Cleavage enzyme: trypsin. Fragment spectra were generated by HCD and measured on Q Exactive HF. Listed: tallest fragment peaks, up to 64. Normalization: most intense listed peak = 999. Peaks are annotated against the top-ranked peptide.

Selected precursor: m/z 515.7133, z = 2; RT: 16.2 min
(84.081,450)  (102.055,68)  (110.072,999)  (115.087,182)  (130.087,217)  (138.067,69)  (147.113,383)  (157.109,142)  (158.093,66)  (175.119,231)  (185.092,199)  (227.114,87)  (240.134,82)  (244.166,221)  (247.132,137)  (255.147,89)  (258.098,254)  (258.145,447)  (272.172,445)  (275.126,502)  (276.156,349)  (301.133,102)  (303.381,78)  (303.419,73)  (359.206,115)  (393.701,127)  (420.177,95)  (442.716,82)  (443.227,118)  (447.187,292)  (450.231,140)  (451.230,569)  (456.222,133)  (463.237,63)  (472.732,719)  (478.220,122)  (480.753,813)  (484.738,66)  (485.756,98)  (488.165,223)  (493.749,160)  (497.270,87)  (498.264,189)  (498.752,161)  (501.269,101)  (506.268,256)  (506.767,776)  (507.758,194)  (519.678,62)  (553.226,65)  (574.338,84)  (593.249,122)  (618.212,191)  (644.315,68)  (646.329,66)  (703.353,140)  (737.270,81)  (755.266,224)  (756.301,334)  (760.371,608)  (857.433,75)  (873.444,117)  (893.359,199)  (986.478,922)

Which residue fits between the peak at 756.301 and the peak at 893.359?
The gap is 137.058, which matches histidine (H), residue mass 137.059.

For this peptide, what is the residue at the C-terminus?
Residue: lysine (K).

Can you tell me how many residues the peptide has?
It has 8 residues.

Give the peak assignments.
147.113: y(1) +K; 276.156: y(2) +E; 478.220: y(4) +SD; 593.249: y(5) +D; 756.301: y(6) +Y; 893.359: y(7) +H; 447.187: y(7)^2; 275.126: b(2) +HH; 553.226: b(4) +YD; 755.266: b(6) +SD; 130.087: y(1)-NH3; 258.145: y(2)-H2O; 420.177: b(3)-H2O; 737.270: b(6)-H2O; 247.132: a(2); 84.081: immonium K-NH3; 102.055: immonium E; 110.072: immonium H

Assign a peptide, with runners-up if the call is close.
{"HHYDSDEK": "99%"}

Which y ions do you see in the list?
y1, y2, y4, y5, y6 and y7.

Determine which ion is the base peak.
Peak at m/z 110.072, assigned immonium H: the immonium ion of histidine.